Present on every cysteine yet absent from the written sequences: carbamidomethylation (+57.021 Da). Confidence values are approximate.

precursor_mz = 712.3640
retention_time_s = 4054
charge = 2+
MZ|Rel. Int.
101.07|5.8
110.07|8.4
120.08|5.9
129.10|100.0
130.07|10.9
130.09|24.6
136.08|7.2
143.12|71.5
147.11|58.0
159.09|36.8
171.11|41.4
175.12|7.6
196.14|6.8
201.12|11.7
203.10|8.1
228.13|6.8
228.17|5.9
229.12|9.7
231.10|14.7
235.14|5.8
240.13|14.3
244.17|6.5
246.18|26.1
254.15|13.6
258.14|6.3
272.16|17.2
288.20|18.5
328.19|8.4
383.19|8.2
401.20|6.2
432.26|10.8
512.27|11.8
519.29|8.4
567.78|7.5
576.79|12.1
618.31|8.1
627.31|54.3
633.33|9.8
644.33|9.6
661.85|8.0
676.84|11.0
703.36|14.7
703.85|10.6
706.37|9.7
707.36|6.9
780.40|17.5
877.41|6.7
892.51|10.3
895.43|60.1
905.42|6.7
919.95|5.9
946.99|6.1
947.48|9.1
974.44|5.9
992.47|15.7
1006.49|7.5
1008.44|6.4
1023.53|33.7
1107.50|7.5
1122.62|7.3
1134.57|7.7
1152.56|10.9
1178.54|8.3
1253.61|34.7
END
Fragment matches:
mz,ion
120.08,imm. F
129.10,y1-H2O
130.09,y1-NH3
143.12,a2
147.11,y1
159.09,imm. W
171.11,b2
201.12,int(VT)
203.10,int(TE-CO)
228.17,y2-H2O
231.10,int(TE)
240.13,int(EK-H2O)
244.17,a3
246.18,y2
254.15,b3-H2O
258.14,int(EK)
272.16,b3
383.19,b4-H2O
401.20,b4
432.26,y3
512.27,y8 2+
519.29,y4
567.78,y9-H2O 2+
576.79,y9 2+
618.31,y10-H2O 2+
627.31,y10 2+
633.33,y5
644.33,b6
676.84,y11 2+
703.36,parent-H2O 2+
703.85,parent-NH3 2+
780.40,y6
877.41,y7-H2O
895.43,y7
905.42,b8
974.44,b9-H2O
992.47,b9
1006.49,y8-NH3
1023.53,y8
1134.57,y9-H2O
1152.56,y9
1178.54,b10
1253.61,y10
Sequences that fit:
- AVTEKDFNSWVK - 0.99
Mods: none
Formula: C65H98N16O20
Theoretical neutral mass: 1422.7143 Da
Share of listed intensity explained: 83%
Bond coverage: 11 of 11
From protein: Quinol oxidase subunit 2 (BATR1942_17005, A0ABM5M2A7)
Species: Bacillus atrophaeus
Observed mass: 1422.713 Da
Stretches of unproven order: none

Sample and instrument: Sample species: Bacillus atrophaeus ATCC 9372. Recorded for this sample: strain: ATCC 9372; material: spores; extract: SDS-PAGE single band, trypsin digest. Protease used: trypsin. MS used: Q Exactive HF.